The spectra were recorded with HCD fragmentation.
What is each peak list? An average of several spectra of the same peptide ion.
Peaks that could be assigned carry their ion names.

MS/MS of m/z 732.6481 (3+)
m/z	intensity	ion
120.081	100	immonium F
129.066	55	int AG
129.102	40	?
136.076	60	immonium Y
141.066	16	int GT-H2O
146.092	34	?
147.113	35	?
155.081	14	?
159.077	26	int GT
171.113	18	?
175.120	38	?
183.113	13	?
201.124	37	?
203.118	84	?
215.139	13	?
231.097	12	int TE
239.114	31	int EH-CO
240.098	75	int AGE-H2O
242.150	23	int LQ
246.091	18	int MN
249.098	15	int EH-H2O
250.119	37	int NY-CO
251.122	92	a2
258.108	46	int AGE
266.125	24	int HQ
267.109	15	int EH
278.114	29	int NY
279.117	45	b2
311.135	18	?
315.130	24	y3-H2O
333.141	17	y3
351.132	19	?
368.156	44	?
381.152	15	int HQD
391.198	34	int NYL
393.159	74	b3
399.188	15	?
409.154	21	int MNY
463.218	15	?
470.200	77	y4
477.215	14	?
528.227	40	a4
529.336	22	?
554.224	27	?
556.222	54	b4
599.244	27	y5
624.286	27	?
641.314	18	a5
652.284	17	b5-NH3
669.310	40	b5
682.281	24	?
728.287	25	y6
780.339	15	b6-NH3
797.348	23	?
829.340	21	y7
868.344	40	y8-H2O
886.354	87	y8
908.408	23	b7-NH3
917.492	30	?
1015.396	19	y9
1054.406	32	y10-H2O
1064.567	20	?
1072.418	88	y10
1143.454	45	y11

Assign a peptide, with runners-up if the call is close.
1. FMNYLQQQAGEGTEEHQDA (99%)